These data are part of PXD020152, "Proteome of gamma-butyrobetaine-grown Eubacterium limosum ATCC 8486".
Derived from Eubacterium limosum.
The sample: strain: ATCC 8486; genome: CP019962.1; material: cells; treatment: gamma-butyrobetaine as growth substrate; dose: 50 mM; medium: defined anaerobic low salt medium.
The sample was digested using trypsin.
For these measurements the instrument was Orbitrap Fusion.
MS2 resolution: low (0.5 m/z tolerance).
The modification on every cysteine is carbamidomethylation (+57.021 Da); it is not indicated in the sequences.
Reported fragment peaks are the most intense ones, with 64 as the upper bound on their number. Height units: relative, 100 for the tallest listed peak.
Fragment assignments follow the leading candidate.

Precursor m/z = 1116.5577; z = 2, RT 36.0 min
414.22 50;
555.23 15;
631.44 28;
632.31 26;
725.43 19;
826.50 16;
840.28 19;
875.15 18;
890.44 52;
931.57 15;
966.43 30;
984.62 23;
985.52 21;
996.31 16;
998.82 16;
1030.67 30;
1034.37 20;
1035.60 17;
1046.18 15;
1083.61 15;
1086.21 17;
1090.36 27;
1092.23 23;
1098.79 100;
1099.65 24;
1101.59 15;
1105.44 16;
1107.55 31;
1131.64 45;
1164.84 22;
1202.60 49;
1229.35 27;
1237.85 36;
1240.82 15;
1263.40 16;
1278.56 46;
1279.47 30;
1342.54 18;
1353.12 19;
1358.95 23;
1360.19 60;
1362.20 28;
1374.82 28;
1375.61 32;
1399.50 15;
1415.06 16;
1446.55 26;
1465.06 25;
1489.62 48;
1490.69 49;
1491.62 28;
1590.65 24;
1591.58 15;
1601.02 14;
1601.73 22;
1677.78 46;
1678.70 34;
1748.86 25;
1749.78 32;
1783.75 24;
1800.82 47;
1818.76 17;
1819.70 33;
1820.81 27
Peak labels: 414.22 [y4], 890.44 [y8], 1131.64 [y11], 1202.60 [y12], 1374.82 [y14], 1489.62 [y15], 1590.65 [y16], 1677.78 [y17], 1748.86 [y18], 875.15 [y18^2], 931.57 [y19^2], 555.23 [b6], 1030.67 [b11], 1101.59 [b12], 1342.54 [b15], 1818.76 [b19], 725.43 [b8-H2O], 840.28 [b9-H2O], 1083.61 [b12-H2O], 1800.82 [b19-H2O], 1107.55 [parent-H2O^2], 1490.69 [y15 13C], 1591.58 [y16 13C], 1678.70 [y17 13C], 1749.78 [y18 13C]
Suggested sequence: GLLSIASTN[+0.9840]GDAGAIDEMTPLGK - 90%
Formula: C94H158N24O36S
Precursor mass error: +0.8 ppm
Cleavages seen: 10 of 22
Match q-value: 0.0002
Measured neutral mass: 2231.101 Da
Residues whose order the peaks leave open: G1-S4, G10-D11, G13-I15, D16-T19, P20-K23